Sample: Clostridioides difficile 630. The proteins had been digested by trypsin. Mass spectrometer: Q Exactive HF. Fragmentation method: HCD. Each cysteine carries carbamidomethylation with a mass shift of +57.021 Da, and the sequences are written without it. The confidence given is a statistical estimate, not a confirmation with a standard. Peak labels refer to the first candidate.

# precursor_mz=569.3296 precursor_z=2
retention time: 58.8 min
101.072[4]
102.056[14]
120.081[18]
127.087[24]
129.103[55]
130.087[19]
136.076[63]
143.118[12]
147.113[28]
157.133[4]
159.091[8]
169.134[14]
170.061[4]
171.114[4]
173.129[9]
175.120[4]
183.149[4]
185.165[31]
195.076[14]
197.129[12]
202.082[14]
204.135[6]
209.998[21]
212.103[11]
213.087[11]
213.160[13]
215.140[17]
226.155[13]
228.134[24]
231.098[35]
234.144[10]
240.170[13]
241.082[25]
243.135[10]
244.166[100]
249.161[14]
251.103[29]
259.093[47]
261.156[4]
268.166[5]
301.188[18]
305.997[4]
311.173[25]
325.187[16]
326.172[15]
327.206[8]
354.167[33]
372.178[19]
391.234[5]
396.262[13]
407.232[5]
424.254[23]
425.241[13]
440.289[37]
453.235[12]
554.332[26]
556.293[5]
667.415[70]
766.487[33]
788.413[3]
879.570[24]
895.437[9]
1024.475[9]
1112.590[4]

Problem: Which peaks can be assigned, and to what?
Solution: 147.11: y1 +K, 244.17: y2 +P, 440.29: y4 +PV, 554.33: y5 +N, 667.42: y6 +L, 766.49: y7 +V, 879.57: y8 +L, 259.09: b2 +EE, 372.18: b3 +L, 129.10: y1-H2O, 130.09: y1-NH3, 226.16: y2-H2O, 241.08: b2-H2O, 354.17: b3-H2O, 453.24: b4-H2O, 102.06: a1, 231.10: a2, 169.13: int(PV-CO), 185.17: int(LV-CO), 197.13: int(PV), 212.10: int(NP), 213.16: int(LV), 215.14: int(EL-CO), 228.13: int(LN), 243.14: int(EL), 311.17: int(NPV), 325.19: int(LNP), 327.21: int(VLN), 424.25: int(VLNP)

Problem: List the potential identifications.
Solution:
- EELVLNPVPK, 0.99